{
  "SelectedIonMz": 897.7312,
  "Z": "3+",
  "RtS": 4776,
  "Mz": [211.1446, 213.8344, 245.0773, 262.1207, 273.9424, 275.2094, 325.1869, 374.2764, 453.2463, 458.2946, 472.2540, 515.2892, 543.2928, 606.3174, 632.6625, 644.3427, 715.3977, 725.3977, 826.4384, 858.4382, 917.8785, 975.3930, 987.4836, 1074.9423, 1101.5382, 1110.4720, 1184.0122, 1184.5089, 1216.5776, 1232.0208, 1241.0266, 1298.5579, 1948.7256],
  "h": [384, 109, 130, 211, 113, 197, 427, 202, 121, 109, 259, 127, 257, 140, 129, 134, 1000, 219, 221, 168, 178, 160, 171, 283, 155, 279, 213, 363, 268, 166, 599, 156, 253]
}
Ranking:
* PINFATVDEEDDEDEEQPEDVKK | confident
Formula: C113H171N27O49
Matched intensity: 80%
Bonds covered: 12 of 22
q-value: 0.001
Protein: RNA polymerase II-associated protein 1 (PAF1, P38351)
Precursor neutral mass: 2690.172 Da
Specificity: one end was not made by the enzyme
Stretches of unproven order: P1-I2, V7-D8, E10-E13, E15-Q17, P18-D20
Peaks accounted for:
m/z 211.1446: b2
m/z 245.0773: internal DE
m/z 262.1207: internal NF
m/z 275.2094: y2
m/z 325.1869: b3
m/z 374.2764: y3
m/z 472.2540: b4
m/z 543.2928: b5
m/z 644.3427: b6
m/z 715.3977: y6
m/z 725.3977: b7-18
m/z 826.4384: y7-17
m/z 858.4382: b8
m/z 987.4836: b9
m/z 1074.9423: y18^2
m/z 1101.5382: y9
m/z 1110.4720: y19^2
m/z 1184.0122: y20^2
m/z 1184.5089: y20^2 13C
m/z 1216.5776: y10
m/z 1232.0208: y21-18^2
m/z 1241.0266: y21^2

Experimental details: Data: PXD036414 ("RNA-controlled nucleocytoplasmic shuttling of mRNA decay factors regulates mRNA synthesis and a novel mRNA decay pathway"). Sample source (organism): Saccharomyces cerevisiae. Sample conditions: treatment: anti-FLAG pull-down (bait Xrn1-FLAG); extract: SDS-PAGE in-gel tryptic digest. Proteins were proteolysed with trypsin. Instrument: Q Exactive (fragmentation by HCD).